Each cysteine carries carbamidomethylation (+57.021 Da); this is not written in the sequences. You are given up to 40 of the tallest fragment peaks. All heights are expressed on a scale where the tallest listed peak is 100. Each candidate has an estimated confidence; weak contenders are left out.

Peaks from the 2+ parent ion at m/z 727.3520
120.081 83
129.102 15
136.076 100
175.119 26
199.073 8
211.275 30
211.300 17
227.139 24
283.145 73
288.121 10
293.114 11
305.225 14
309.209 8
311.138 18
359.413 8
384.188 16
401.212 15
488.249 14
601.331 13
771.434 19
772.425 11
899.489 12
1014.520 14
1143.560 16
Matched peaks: 136.076 immonium Y, 120.081 immonium F, 283.145 a2, 175.119 y1, 771.434 y7, 311.138 b2, 1143.560 y10, 384.188 y3-NH3, 401.212 y3, 488.249 y4, 1014.520 y9, 601.331 y5, 899.489 y8, 293.114 internal YE
Rank 1: FYEDQGLLSPER
Estimated confidence: near certain, 99%
Formula: C65H96N16O22; Calculated monoisotopic mass: 1452.6885 Da; Matched intensity: 75%; Backbone bonds with an ion: 8 of 11; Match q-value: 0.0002; Observed mass: 1452.689 Da; Order not shown by the fragments: F1-Y2, G6-L7, P10-E11

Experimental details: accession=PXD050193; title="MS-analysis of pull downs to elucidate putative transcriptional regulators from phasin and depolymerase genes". The biological source of the sample is Cupriavidus necator H16. Recorded for this sample: strain: Re2058/pCB113 (derived from H16); material: promoter pull-down eluate from crude protein extract; medium: mineral salts medium with canola oil and urea; treatment: promoter DNA pull-down. Protein cleavage by trypsin. For these measurements the instrument was Q Exactive HF. Where isotope peaks gave a fragment's charge, it was converted to its singly charged m/z.